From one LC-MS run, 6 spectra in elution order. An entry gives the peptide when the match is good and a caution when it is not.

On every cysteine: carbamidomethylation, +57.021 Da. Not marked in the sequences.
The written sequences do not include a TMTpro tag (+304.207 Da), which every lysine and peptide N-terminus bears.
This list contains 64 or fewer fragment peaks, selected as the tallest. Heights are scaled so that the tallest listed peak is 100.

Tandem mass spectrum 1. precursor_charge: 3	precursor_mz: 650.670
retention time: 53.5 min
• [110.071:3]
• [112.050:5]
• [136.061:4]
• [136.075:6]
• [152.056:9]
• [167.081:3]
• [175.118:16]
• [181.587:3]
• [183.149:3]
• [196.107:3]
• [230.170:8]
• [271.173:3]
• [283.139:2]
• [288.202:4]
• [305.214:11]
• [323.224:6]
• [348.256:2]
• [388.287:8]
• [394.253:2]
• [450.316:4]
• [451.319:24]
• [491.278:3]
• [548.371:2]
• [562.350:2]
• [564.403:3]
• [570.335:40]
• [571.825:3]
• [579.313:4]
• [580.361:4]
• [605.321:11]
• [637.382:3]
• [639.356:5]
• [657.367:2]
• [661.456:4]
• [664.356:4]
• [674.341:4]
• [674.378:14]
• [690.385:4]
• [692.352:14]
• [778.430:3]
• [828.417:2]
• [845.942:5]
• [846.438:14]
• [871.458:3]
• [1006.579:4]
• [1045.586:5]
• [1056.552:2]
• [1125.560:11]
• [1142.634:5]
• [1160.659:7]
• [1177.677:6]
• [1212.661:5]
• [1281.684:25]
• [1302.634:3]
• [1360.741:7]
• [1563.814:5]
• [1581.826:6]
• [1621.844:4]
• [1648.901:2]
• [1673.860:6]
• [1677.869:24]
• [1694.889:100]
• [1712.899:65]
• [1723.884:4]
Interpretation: GEGGSPGPIRS[Phospho]PGQIR as its M+1 isotope
Estimated confidence: likely, 65%
Other candidates: GEGGS[Phospho]PGPIRSPGQIR as its M+1 isotope [long shot, 30%]
Fragment matches, taking the likeliest candidate:
175.118  y_1
288.202  y_2
570.335  y_5
491.278  b_2
605.321  b_4
692.352  b_5
1212.661  b_10
271.173  y_2-NH3
639.356  y_6-H3PO4
1360.741  y_14-H3PO4
674.341  b_5-H2O
828.417  b_7-H2O
1281.684  b_11-H3PO4
1563.814  b_14-H3PO4
664.356  a_5
283.139  internal PGQ
305.214  tag ion

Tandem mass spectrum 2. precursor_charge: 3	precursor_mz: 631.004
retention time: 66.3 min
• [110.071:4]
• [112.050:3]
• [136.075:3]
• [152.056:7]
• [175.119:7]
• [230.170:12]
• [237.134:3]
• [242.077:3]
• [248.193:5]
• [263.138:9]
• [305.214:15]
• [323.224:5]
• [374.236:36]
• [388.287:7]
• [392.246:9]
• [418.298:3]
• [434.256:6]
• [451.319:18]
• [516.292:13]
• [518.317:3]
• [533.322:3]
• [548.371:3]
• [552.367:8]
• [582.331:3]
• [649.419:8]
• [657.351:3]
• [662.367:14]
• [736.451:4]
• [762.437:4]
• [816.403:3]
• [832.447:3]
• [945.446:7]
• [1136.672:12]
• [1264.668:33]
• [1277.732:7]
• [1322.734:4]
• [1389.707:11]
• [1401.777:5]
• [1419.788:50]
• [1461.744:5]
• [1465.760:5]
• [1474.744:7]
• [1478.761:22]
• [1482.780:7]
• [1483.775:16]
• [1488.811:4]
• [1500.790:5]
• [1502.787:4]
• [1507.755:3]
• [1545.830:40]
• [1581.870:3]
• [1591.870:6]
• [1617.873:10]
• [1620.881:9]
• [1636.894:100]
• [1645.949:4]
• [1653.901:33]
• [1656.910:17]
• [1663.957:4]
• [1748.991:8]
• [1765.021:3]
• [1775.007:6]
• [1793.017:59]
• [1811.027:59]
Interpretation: S[Phospho]PGETSKPRPF
Estimated confidence: very likely, 90%
Calculated mass: 1889.9898 Da
Intensity explained: 15%
Fragment matches:
263.138  y_2
516.292  y_4
518.317  y_6++
1136.672  y_7
1322.734  y_9
1419.788  y_10
1401.777  y_10-H2O
657.351  b_4-H3PO4
1277.732  b_7-H3PO4
305.214  tag ion

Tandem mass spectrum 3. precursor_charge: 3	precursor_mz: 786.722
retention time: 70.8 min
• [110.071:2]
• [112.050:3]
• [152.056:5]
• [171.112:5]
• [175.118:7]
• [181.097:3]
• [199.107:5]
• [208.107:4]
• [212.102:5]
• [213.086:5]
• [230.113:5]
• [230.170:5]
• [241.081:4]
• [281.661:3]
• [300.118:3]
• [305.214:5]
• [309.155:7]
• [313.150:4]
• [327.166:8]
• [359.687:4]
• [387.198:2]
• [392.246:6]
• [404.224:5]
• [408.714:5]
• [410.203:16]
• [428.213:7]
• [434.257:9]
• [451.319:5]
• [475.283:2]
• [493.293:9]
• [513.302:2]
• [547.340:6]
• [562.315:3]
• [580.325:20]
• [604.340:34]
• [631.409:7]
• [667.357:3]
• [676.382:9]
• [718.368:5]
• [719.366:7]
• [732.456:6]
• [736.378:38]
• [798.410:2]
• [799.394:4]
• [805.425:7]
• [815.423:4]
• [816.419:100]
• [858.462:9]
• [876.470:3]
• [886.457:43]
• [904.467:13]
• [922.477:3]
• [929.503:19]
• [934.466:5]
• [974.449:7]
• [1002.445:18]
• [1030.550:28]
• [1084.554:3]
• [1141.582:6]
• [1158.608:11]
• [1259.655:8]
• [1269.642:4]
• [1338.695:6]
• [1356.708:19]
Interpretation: STSSSPAPT[Phospho]QTLPN[Deamidated]SITQR
Estimated confidence: very likely, 85%
Calculated mass: 2357.1436 Da
Intensity explained: 57%
Fragment matches:
175.118  y_1
404.224  y_3
604.340  y_5
719.366  y_6
816.419  y_7
408.714  y_7++
929.503  y_8
1030.550  y_9
1158.608  y_10
392.246  b_1
493.293  b_2
580.325  b_3
667.357  b_4
922.477  b_7
387.198  y_3-NH3
798.410  y_7-H2O
799.394  y_7-NH3
1141.582  y_10-NH3
1338.695  y_12-H3PO4
475.283  b_2-H2O
562.315  b_3-H2O
736.378  b_5-H2O
904.467  b_7-H2O
212.102  internal QT-H2O
213.086  internal PN[Deamidated]
230.113  internal QT
300.118  internal PN[Deamidated]S
305.214  tag ion

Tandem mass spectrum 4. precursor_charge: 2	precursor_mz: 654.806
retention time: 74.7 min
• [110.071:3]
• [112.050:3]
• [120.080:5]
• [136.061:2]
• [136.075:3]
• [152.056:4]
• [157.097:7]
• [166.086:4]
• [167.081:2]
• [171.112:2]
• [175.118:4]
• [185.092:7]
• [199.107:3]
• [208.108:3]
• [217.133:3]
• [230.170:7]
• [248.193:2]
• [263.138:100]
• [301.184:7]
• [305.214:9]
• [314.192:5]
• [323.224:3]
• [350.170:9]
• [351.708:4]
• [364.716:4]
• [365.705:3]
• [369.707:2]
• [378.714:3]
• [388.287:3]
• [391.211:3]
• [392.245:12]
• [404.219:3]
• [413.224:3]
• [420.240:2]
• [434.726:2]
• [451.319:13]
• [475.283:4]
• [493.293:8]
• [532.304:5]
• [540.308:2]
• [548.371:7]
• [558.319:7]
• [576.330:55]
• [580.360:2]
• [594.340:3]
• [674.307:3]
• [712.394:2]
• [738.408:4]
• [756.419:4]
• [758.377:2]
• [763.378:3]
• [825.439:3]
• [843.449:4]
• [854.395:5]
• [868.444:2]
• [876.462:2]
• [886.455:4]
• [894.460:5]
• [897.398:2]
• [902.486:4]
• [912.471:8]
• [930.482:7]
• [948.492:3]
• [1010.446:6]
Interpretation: STT[Phospho]PTSSPF
Estimated confidence: likely, 80%
Other candidates: STTPTS[Phospho]SPF [long shot, 5%]; STTPT[Phospho]SSPF [long shot, 5%]
Fragment matches, taking the likeliest candidate:
166.086  y_1
263.138  y_2
350.170  y_3
392.245  b_1
493.293  b_2
674.307  b_3
475.283  b_2-H2O
576.330  b_3-H3PO4
854.395  b_5-H2O
948.492  b_7-H3PO4
157.097  internal SP-CO
167.081  internal SP-H2O
171.112  internal PT-CO
185.092  internal SP
199.107  internal PT
120.080  imm F
305.214  tag ion

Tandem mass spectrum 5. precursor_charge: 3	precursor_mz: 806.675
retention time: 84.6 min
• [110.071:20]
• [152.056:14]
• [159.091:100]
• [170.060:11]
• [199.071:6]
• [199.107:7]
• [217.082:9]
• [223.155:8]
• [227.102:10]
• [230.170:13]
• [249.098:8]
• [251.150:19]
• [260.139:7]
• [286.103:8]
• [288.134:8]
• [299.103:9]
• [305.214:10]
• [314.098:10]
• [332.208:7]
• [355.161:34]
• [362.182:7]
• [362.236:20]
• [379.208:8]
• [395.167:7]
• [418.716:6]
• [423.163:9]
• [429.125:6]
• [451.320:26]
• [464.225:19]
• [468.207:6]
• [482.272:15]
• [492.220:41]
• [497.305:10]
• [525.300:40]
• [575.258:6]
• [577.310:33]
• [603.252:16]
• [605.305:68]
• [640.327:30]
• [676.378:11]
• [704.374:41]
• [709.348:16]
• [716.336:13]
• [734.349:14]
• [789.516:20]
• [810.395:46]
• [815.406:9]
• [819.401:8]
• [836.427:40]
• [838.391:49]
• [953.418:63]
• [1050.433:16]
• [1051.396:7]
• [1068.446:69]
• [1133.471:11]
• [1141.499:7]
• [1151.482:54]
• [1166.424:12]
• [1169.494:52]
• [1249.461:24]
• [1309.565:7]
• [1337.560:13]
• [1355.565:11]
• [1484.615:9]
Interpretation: GYDS[Phospho]EDDTWEPEQHLVN
Estimated confidence: near certain, 99%
Calculated mass: 2417.0021 Da
Intensity explained: 67%
Fragment matches:
482.272  y_4
836.427  y_7
418.716  y_7++
362.236  b_1
525.300  b_2
640.327  b_3
1051.396  b_6
1166.424  b_7
819.401  y_7-NH3
709.348  b_4-H3PO4
838.391  b_5-H3PO4
953.418  b_6-H3PO4
1068.446  b_7-H3PO4
1169.494  b_8-H3PO4
1249.461  b_8-H2O
1355.565  b_9-H3PO4
1484.615  b_10-H3PO4
497.305  a_2
199.071  internal DT-H2O
199.107  internal EP-CO
217.082  internal DT
223.155  internal HL-CO
227.102  internal EP
251.150  internal HL
260.139  internal TW-CO
288.134  internal TW
355.161  internal PEQ
379.208  internal QHL
395.167  internal EQH
492.220  internal PEQH
605.305  internal PEQHL
704.374  internal PEQHLV
110.071  imm H
159.091  imm W
305.214  tag ion

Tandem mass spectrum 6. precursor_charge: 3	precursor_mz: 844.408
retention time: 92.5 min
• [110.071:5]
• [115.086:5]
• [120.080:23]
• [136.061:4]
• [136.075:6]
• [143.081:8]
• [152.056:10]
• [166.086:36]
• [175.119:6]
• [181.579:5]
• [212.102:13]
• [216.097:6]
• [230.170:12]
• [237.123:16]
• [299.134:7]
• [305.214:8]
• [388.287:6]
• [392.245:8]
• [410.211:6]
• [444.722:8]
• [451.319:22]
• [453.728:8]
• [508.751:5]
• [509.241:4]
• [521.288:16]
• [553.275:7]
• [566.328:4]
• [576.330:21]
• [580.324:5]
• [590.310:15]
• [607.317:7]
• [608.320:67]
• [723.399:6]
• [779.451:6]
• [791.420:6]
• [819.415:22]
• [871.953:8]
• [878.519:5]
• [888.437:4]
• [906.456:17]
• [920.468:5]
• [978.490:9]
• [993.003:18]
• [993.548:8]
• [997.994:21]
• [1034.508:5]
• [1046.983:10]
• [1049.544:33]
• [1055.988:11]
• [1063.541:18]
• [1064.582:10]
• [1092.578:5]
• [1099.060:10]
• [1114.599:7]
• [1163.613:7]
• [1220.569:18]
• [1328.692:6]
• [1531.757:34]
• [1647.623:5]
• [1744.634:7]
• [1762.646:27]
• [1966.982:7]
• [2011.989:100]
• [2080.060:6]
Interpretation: SESPNSQADVGRPLS[Phospho]GSGIAAF
Estimated confidence: toss-up, 55%
Other candidates: SESPNSQADVGRPLSGS[Phospho]GIAAF [toss-up, 45%]
Fragment matches, taking the likeliest candidate:
166.086  y_1
237.123  y_2
392.245  b_1
521.288  b_2
608.320  b_3
819.415  b_5
906.456  b_6
1034.508  b_7
1220.569  b_9
871.953  b_14++
1055.988  b_18++
1114.599  y_12-H3PO4
1328.692  y_14-H3PO4
590.310  b_3-H2O
888.437  b_6-H2O
978.490  b_17-H3PO4++
1046.983  b_18-H2O++
1063.541  b_19-H3PO4++
1099.060  b_20-H3PO4++
580.324  a_3
791.420  a_5
299.134  internal SPN
120.080  imm F
305.214  tag ion

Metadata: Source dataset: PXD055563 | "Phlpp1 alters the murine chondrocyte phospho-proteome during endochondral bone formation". Taxonomy: Mus musculus. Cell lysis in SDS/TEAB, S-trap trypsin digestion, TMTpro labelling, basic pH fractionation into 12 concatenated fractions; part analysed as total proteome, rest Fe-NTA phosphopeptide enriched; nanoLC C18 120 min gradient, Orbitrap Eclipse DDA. Sample details: material: chondrocytes; extract: phosphopeptide enriched (Fe-NTA); fraction: 01. Enzymatic digestion was performed using trypsin.